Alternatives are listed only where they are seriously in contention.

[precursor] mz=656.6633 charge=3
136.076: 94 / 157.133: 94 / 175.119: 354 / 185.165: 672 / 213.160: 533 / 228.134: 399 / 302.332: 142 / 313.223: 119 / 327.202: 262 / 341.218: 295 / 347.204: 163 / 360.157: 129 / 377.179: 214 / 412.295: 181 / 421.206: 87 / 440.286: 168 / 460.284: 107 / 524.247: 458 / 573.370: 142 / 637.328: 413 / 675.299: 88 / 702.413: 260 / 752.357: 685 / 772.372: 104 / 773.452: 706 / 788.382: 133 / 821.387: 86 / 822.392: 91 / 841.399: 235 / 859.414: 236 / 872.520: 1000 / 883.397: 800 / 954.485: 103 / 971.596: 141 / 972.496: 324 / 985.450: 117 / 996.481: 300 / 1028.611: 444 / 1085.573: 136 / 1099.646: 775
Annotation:
y1 175.119
y3 377.179
y4 524.247
y5 637.328
y6 752.357
y7 883.397
y8 996.481
b3 313.223
b9 859.414
b10 972.496
b11 1085.573
b9-18 841.399
b9-18(2+) 421.206
b10-18 954.485
a2 157.133
LMD internal 360.157
Peptide matches: {"ALKGGSEESLLMDLFSDR": "99%"}
PTMs: none
Molecular formula: C84H138N22O30S
Theoretical neutral mass: 1966.9670 Da
Mass error: +0.5 ppm
Matched intensity: 40%
Backbone bonds with an ion: 9 of 17

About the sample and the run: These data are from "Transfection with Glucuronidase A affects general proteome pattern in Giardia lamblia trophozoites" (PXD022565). The sample comes from Giardia duodenalis assemblage B. Sample conditions: strain: WBC6; material: trophozoites; genotype: wild type (untransfected); medium: modified TYI-S-33. Digested with trypsin. The instrument was Q Exactive HF, and the fragmentation method was HCD.